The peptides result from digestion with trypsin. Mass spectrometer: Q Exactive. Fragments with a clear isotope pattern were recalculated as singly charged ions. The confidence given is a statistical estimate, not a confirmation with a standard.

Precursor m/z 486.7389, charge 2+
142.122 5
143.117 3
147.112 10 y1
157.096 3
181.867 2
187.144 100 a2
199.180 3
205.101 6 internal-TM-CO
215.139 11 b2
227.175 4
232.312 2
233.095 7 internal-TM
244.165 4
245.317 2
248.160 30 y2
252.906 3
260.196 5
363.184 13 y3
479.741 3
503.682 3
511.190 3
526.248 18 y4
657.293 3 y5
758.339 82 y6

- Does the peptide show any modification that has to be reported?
  None.

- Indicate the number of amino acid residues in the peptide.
  Residue count: 8.

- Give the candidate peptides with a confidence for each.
  1) TITMYDTK - almost certain

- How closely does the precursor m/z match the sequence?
  Error -0.1 ppm vs. calculated m/z 486.7390.